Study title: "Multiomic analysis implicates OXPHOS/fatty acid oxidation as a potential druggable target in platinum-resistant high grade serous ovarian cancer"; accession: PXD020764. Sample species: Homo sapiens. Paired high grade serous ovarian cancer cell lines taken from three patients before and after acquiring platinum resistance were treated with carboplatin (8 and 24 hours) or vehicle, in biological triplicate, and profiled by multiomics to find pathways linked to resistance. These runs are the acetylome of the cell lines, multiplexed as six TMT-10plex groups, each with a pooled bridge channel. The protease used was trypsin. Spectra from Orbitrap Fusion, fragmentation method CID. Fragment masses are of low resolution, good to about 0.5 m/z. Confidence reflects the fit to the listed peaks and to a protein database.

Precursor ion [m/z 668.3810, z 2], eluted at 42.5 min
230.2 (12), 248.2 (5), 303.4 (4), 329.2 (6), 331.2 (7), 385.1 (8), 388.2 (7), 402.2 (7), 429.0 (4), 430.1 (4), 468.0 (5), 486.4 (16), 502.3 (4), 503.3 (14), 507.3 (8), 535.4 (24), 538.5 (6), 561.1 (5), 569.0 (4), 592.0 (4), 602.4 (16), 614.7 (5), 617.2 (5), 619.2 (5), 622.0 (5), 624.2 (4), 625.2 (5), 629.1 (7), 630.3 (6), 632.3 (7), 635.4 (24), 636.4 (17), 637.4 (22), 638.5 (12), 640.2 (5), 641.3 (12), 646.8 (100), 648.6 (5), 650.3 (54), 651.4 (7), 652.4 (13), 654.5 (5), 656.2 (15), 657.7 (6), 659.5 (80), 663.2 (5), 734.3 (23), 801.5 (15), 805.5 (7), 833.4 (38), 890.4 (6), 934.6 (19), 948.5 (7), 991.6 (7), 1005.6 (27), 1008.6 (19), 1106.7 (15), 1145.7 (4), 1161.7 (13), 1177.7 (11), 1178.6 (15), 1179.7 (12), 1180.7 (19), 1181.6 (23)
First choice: [+229.1629]-TGFQAVTGK[+42.0106]R
Estimated confidence: 99%
Close rivals: -
Chemical formula: C56[13C]4H99N16[15N]O17 | Monoisotopic mass: 1334.7509 Da | Precursor mass error: -2.6 ppm | Share of listed intensity explained: 41% | Bonds covered: 8 of 9 | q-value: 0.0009 | Protein: Eukaryotic translation initiation factor 2 subunit 2 (EIF2S2, P20042) | Position in protein: 316-325 | Observed mass: 1334.747 Da | Residues whose order the peaks leave open: Q4-A5
Peak labels: [(331.2, "b1"), (385.1, "y3-NH3"), (388.2, "b2"), (402.2, "y3"), (486.4, "y4-NH3"), (503.3, "y4"), (507.3, "a3"), (535.4, "b3"), (602.4, "y5"), (635.4, "a4"), (659.5, "prec-H2O++"), (734.3, "b5"), (801.5, "y7"), (805.5, "a6"), (833.4, "b6"), (934.6, "b7"), (948.5, "y8"), (991.6, "b8"), (1005.6, "y9"), (1161.7, "b9")]